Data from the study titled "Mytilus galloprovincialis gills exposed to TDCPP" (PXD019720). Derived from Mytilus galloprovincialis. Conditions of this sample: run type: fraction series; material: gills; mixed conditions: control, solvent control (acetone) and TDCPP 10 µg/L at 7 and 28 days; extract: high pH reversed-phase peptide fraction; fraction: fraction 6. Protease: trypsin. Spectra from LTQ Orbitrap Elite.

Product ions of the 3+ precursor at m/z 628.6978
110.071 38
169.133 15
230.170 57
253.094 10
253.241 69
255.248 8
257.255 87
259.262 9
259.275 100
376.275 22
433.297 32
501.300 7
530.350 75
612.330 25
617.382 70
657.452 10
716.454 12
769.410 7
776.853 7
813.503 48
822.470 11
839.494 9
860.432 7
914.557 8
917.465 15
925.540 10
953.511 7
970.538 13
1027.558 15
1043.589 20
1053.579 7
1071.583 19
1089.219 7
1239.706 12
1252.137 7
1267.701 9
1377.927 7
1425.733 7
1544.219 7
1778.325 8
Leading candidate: (tmt)-DRQPLMTPVSPGK(tmt)
How sure: 0.99
Formula: C77[13C]8H144N20[15N]2O23S | Calculated mass: 1883.0704 Da | Error: +0.6 ppm | Share of listed intensity explained: 51% | Bonds covered: 9 of 12 | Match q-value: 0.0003 | From protein: GH29D-like beta-sandwich domain-containing protein (MGAL_10B052895, A0A8B6BV77) | Position in protein: 375-387 | Protein's organism: Mytilus galloprovincialis | Measured neutral mass: 1883.072 Da | Residues whose order the peaks leave open: D1-R2, Q3-L5
Identified fragments:
230.170 → tag ion
376.275 → y1
433.297 → y2
501.300 → b2
530.350 → y3
612.330 → b3-NH3
617.382 → y4
716.454 → y5
813.503 → y6
822.470 → b5-NH3
839.494 → b5
914.557 → y7
953.511 → b6-NH3
970.538 → b6
1043.589 → a7
1053.579 → b7-H2O
1071.583 → b7
1239.706 → a9
1267.701 → b9